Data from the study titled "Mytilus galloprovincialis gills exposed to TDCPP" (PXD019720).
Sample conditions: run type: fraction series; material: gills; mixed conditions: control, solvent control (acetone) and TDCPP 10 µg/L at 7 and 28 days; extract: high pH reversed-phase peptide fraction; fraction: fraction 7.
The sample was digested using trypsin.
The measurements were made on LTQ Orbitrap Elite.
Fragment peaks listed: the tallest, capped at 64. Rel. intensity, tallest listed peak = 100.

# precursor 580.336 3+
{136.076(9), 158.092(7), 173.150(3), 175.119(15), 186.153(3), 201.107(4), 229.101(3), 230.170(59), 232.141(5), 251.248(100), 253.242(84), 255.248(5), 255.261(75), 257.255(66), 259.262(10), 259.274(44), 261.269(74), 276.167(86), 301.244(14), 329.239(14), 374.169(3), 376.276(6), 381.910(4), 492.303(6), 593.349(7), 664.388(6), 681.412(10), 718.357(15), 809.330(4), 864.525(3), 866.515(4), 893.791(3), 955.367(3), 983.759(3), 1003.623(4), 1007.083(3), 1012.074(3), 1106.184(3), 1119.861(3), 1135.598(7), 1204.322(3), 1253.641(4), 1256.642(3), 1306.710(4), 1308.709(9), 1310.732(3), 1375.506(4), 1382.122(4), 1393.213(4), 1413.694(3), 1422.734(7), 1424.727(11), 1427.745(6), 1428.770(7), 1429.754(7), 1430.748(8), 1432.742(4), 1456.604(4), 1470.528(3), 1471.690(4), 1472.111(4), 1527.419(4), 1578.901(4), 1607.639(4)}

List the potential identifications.
#1 [TMT6plex]-VYTAK[TMT6plex]PMVDTR (0.99)

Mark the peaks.
y2 276.167
tag ion 230.170
y6 718.357
y1 175.119
a1 301.244
b1 329.239
Y immonium 136.076
y1-NH3 158.092
b3 593.349
b4 664.388
b2 492.303
y3-NH3 374.169

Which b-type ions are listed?
b1, b2, b3 and b4.

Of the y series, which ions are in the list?
y1, y2 and y6.

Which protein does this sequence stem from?
Cilia- and flagella-associated protein 97 (MGAL_10B037556, A0A8B6G465), residues 32 to 42.

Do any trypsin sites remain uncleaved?
Missed cleavages: none.